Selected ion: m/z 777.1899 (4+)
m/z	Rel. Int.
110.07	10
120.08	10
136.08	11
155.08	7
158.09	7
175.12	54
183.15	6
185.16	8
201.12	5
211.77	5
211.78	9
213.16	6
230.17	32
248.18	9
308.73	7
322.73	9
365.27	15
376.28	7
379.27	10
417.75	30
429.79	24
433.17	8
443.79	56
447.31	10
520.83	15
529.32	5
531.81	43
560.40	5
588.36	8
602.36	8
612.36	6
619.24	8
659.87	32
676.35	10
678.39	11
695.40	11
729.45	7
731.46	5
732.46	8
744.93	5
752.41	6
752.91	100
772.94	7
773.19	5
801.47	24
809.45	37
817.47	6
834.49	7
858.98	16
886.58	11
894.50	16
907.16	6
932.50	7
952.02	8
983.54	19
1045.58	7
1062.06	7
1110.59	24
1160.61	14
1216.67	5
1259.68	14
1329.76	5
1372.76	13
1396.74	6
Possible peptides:
1. [TMT6plex]-GK[TMT6plex]IEPGYDADLVLVDLDRYQLVR (99%)
Mods: a TMT 6/10/11-plex tag on the N-terminus and a TMT 6/10/11-plex tag on K2; Chemical formula: C135[13C]8H231N33[15N]2O41; Precursor error: +0.9 ppm; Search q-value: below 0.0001; Taxon: Synechococcus elongatus
Assigned peaks:
- Imm-Y, 136.08
- int PG, 155.08
- y1-NH3, 158.09
- y1, 175.12
- int LV-CO, 185.16
- int LV, 213.16
- intact tag, 230.17
- b2^2, 322.73
- b3^2, 379.27
- y6^2, 417.75
- int PGYD, 433.17
- b4^2, 443.79
- b6^2, 520.83
- y8^2, 531.81
- b7^2, 602.36
- int PGYDAD, 619.24
- b8^2, 659.87
- y5, 678.39
- b9^2, 695.40
- y12^2, 744.93
- b10^2, 752.91
- precursor-NH3^4, 772.94
- precursor-NH3^4 M+1, 773.19
- y13^2, 801.47
- b11^2, 809.45
- y6-NH3, 817.47
- y6, 834.49
- b12^2, 858.98
- b4, 886.58
- y15^2, 894.50
- b20^3, 907.16
- y7-NH3, 932.50
- y16^2, 952.02
- y8-NH3, 1045.58
- y18^2, 1062.06
- y19^2, 1110.59
- y9-NH3, 1160.61
- y10-NH3, 1259.68
- b9-NH3, 1372.76

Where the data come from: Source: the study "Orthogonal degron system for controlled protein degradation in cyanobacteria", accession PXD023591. The analysed material came from Synechococcus elongatus PCC 7942 = FACHB-805. Sample details: strain: PCC 7942; method: TMT labelling, nanoLC-MS/MS Q Exactive HF-X, HCD DDA; mixed conditions: uninduced, 2 h induced, 4 h induced degron system (3 replicates each). The peptides come from proteins digested with trypsin.